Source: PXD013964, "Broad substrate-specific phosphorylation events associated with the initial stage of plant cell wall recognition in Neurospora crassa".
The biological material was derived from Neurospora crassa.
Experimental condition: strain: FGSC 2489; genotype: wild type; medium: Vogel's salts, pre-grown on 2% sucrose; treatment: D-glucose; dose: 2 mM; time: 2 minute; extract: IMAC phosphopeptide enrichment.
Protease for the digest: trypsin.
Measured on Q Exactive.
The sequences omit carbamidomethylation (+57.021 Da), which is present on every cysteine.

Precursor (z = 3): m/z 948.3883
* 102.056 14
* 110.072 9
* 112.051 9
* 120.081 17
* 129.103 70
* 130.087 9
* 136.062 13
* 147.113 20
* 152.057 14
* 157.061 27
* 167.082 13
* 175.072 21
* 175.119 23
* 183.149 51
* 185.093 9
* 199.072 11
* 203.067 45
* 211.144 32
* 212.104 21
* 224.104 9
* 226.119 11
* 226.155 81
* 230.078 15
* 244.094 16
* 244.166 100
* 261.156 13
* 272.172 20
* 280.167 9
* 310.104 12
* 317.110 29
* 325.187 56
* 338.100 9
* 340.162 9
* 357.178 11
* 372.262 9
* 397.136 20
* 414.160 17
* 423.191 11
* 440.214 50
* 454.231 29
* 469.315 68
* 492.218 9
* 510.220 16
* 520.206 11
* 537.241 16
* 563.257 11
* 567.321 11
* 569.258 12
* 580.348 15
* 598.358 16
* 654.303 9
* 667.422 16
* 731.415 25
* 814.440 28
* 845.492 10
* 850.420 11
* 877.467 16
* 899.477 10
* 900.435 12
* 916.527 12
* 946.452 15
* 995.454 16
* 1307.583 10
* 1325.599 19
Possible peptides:
- SDNPLNDPLNEIES[Phospho]DS[Phospho]ESEEPKPK (0.85)
PTMs: phosphorylation on S14 and phosphorylation on S16; Theoretical neutral mass: 2842.1471 Da; Error: -1.4 ppm; Share of listed intensity explained: 53%; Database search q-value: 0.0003; Observed mass: 2842.143 Da
Explained peaks:
* 102.056 14 "imm. E"
* 110.072 9 "?"
* 112.051 9 "?"
* 120.081 17 "?"
* 129.103 70 "y1-H2O"
* 130.087 9 "y1-NH3"
* 136.062 13 "?"
* 147.113 20 "y1"
* 152.057 14 "?"
* 157.061 27 "?"
* 167.082 13 "?"
* 175.072 21 "a2"
* 175.119 23 "?"
* 183.149 51 "?"
* 185.093 9 "?"
* 199.072 11 "?"
* 203.067 45 "b2"
* 211.144 32 "?"
* 212.104 21 "?"
* 224.104 9 "?"
* 226.119 11 "?"
* 226.155 81 "y2-H2O"
* 230.078 15 "?"
* 244.094 16 "?"
* 244.166 100 "y2"
* 261.156 13 "?"
* 272.172 20 "?"
* 280.167 9 "?"
* 310.104 12 "?"
* 317.110 29 "b3"
* 325.187 56 "NPL internal"
* 338.100 9 "?"
* 340.162 9 "?"
* 357.178 11 "LNE internal"
* 372.262 9 "y3"
* 397.136 20 "b4-NH3"
* 414.160 17 "b4"
* 423.191 11 "?"
* 440.214 50 "DNPL internal"
* 454.231 29 "PLNE internal"
* 469.315 68 "y4"
* 492.218 9 "?"
* 510.220 16 "b5-NH3"
* 520.206 11 "?"
* 537.241 16 "?"
* 563.257 11 "?"
* 567.321 11 "?"
* 569.258 12 "?"
* 580.348 15 "y5-H2O"
* 598.358 16 "y5"
* 654.303 9 "?"
* 667.422 16 "?"
* 731.415 25 "?"
* 814.440 28 "y7"
* 845.492 10 "?"
* 850.420 11 "?"
* 877.467 16 "?"
* 899.477 10 "?"
* 900.435 12 "?"
* 916.527 12 "?"
* 946.452 15 "?"
* 995.454 16 "?"
* 1307.583 10 "?"
* 1325.599 19 "?"